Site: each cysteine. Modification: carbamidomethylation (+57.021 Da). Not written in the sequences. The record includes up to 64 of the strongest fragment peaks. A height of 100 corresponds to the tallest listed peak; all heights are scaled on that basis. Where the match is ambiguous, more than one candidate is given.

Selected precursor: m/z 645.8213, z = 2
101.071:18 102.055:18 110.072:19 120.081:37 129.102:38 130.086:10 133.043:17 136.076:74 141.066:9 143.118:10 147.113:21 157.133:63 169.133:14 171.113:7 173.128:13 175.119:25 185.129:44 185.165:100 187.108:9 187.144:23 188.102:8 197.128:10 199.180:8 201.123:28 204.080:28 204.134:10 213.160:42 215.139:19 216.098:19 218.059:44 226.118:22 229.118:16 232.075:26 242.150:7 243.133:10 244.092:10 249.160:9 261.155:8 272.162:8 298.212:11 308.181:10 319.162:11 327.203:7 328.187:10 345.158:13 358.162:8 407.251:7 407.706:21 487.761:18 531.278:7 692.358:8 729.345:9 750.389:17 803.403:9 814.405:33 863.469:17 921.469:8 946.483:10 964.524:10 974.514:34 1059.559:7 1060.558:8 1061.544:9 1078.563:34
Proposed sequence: CALNTDALIDGK [strong, 90%]
Formula: C53H91N15O20S; Monoisotopic mass: 1289.6286 Da; Mass error: -0.4 ppm; Matched intensity: 17%; Cleavages seen: 5 of 11; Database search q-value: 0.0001; Protein: High cysteine membrane protein TMK-like (GL50803_00113319, A8B5Q2); Residues: 910-921; Observed mass: 1289.628 Da; Residues whose order the peaks leave open: C1-A2, N4-I9
Peak annotations: y1-H2O = 129.102; y1-NH3 = 130.086; a1 = 133.043; y1 = 147.113; y2-NH3 = 187.108; a2 = 204.080; y2 = 204.134; b2 = 232.075; y3 = 319.162; b3 = 345.158; y9 = 946.483; y10 = 1059.559; y10 isotope = 1060.558

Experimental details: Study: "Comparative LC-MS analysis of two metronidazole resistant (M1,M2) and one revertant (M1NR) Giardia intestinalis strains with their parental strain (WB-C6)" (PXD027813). The sample comes from Giardia lamblia ATCC 50803. The sample: material: trophozoite cells; medium: TYI-S-33; strain: WB-C6; genotype: parental, metronidazole sensitive. Digestion protease: trypsin. Note that the data were acquired on Q Exactive Plus with HCD fragmentation.